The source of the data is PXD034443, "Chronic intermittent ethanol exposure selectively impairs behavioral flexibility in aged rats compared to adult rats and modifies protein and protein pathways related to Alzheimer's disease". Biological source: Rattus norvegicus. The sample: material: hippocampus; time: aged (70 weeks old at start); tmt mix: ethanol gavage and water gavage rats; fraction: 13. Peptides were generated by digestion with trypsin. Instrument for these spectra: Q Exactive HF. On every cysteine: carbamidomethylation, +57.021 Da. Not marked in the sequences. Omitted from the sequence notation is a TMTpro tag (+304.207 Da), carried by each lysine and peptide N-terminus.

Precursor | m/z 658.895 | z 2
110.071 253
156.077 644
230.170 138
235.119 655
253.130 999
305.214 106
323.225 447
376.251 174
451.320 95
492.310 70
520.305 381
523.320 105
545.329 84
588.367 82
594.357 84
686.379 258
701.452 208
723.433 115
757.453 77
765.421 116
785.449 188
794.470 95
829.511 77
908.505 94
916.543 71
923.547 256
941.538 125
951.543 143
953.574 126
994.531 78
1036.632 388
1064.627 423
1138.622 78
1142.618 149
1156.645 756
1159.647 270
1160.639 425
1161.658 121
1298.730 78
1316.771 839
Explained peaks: y1 +K 451.320, y4 +GNT 723.433, y5 +A 794.470, y6 +F 941.538, b1 +A 376.251, b2 +F 523.320, b3 +A 594.357, b5 +GN 765.421, tag ion 305.214
Likeliest peptide: AFAGNTK - good, 90%
Chemical formula: C47[13C]14H99N11[15N]4O16
Calculated monoisotopic mass: 1315.7745 Da
Bonds covered: 5 of 6
Residues the ladder does not order: G4-N5